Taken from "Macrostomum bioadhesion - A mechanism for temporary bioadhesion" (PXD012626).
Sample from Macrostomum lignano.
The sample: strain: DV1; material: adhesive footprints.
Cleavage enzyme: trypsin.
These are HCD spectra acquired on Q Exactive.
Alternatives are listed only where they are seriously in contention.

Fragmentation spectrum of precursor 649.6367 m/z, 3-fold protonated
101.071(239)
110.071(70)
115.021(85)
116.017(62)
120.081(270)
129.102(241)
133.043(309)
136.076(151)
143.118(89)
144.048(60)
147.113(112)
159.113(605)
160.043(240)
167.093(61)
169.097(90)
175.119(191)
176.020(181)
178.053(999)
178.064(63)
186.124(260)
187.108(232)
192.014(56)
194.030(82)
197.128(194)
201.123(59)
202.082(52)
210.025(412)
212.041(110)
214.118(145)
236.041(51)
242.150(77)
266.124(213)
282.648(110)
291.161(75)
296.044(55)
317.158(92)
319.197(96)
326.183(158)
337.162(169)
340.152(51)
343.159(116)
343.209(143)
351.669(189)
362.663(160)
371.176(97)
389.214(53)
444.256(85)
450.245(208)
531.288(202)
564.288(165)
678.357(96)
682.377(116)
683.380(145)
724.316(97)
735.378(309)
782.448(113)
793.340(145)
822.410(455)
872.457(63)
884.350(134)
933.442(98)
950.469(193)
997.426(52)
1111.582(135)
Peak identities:
| m/z | ion |
|---|---|
| 175.119 | y1 +R |
| 343.209 | y3 +PA |
| 444.256 | y4 +T |
| 531.288 | y5 +S |
| 678.357 | y6 +F |
| 735.378 | y7 +G |
| 822.410 | y8 +S |
| 950.469 | y9 +Q |
| 266.124 | b2 +(+57.02)-AH |
| 337.162 | b3 +A |
| 450.245 | b4 +I |
| 564.288 | b5 +N |
| 282.648 | b5++ |
| 724.316 | b6 +C(+57.02) |
| 362.663 | b6++ |
| 884.350 | b7 +C(+57.02) |
| 997.426 | b8 +L |
| 326.183 | y3-NH3 |
| 214.118 | y4-NH3++ |
| 933.442 | y9-NH3 |
| 101.071 | a1 |
| 110.071 | immonium H |
| 120.081 | immonium F |
| 133.043 | immonium C(cam) |
Ranking:
1. (+57.02)-AHAINC(+57.02)C(+57.02)LQSGFSTPAR [0.50]
2. AH(+57.02)AINC(+57.02)C(+57.02)LQSGFSTPAR [0.25]
3. something else [0.25]
The site of the modification is ambiguous.
Observed mass: 1945.888 Da